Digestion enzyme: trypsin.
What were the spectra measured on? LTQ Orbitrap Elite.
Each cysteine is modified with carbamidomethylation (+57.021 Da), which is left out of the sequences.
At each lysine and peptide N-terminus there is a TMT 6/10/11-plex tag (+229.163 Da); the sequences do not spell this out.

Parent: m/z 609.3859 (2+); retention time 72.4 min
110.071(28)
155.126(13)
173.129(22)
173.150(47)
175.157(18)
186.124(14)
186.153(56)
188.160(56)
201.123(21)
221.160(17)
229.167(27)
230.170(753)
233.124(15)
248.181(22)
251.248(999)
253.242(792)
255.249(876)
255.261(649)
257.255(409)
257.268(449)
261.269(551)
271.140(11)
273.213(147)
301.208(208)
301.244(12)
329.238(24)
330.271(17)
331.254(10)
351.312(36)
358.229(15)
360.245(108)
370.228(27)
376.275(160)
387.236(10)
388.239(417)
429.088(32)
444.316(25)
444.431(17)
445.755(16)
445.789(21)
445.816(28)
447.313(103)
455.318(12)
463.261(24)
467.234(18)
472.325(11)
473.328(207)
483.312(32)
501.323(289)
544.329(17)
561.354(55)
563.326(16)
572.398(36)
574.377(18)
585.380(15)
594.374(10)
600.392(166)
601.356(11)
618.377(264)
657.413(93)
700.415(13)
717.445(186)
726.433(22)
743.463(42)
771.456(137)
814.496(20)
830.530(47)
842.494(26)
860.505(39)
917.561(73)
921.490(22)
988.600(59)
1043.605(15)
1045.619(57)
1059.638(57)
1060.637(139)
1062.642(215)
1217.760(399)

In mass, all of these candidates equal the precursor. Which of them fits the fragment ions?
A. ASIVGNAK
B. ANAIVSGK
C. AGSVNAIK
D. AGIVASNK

The answer is A, ASIVGNAK. Number of matched b and y ions: 14 for A, 4 for B, 6 for C and 5 for D.

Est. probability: 99%
Assigned peaks:
y1: 376.28
y2: 447.31
y3: 561.35
y4: 618.38
y5: 717.45
y6: 830.53
y7: 917.56
b1: 301.21
b2: 388.24
b3: 501.32
b4: 600.39
b5: 657.41
b6: 771.46
b7: 842.49
y3-NH3: 544.33
y4-NH3: 601.36
y5-NH3: 700.42
b2-H2O: 370.23
b3-H2O: 483.31
a1: 273.21
a2: 360.25
a3: 473.33
a4: 572.40
a6: 743.46
a7: 814.50
precursor: 1217.76
internal-VGN: 271.14
cleaved tag: 230.17